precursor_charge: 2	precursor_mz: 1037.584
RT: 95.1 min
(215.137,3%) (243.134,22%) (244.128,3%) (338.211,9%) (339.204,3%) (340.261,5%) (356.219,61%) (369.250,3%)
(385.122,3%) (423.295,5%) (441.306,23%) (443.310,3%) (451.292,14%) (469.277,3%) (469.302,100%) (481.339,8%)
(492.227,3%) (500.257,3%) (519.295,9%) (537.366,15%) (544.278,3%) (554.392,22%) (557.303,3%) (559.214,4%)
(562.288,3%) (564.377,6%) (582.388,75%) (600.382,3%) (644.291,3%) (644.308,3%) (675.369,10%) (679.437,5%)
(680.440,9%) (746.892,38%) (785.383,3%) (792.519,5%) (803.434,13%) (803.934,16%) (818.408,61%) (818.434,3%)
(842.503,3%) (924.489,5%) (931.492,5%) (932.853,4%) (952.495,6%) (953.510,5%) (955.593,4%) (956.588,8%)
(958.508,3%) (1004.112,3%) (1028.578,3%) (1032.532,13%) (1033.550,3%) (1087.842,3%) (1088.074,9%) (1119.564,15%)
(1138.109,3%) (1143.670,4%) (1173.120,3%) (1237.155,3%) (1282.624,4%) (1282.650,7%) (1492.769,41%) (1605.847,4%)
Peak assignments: y9 (1032.532); y10 (1119.564); y11 (1282.624); y13 (1492.769); y13++ (746.892); y14 (1605.847); y14++ (803.434); b2 (243.134); b3 (356.219); b4 (469.302); b5 (582.388); b6 (679.437); b7 (792.519); b8 (955.593); b3-H2O (338.211); b4-H2O (451.292); b5-H2O (564.377); a2 (215.137); a4 (441.306); a5 (554.392); prec-H2O++ (1028.578); int. LII (340.261); y14++ 13C (803.934)
Sequences that fit:
  ELIILPIYSVLPSDM[+15.9949]QVK [90%]
Molecular formula: C96H160N20O28S
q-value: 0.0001
Measured neutral mass: 2073.153 Da
Residues the ladder does not order: E1-L2, V10-K18

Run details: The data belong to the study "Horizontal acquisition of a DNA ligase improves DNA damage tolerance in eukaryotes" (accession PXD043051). The sample analysed here came from Adineta vaga. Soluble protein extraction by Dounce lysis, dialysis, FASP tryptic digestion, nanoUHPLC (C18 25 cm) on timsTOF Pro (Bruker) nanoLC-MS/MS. Proteolytic enzyme: trypsin. The experiment used timsTOF Pro as its mass spectrometer.